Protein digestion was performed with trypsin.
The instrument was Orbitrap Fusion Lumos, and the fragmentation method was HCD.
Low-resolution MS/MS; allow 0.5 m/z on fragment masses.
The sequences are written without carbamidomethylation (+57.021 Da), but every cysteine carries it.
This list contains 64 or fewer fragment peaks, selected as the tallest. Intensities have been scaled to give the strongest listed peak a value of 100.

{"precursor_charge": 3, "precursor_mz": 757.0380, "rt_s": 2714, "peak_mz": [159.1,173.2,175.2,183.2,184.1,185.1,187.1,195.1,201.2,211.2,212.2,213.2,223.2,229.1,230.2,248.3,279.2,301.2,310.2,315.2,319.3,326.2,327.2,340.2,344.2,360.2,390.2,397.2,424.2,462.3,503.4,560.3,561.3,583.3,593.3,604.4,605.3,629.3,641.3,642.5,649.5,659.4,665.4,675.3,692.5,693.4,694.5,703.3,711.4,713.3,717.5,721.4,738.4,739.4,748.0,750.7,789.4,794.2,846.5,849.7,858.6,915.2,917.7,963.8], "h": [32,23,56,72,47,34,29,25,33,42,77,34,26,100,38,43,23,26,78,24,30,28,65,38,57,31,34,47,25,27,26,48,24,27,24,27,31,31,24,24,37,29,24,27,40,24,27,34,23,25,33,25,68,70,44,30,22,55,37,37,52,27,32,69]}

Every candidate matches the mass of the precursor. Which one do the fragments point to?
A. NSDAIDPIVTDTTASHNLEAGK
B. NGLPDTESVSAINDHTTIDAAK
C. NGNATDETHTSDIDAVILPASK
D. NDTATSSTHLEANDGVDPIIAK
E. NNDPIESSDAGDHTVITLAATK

E

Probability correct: 99%
Annotation: 248.3 y2, 319.3 y3, 390.2 y4, 503.4 y5, 604.4 y6, 717.5 y7, 917.7 y9, 649.5 y13++, 750.7 y15++, 794.2 y16++, 858.6 y17++, 915.2 y18++, 963.8 y19++, 229.1 b2, 344.2 b3, 301.2 y3-H2O, 326.2 b3-H2O, 424.2 b4-NH3, 665.4 b6-H2O, 201.2 a2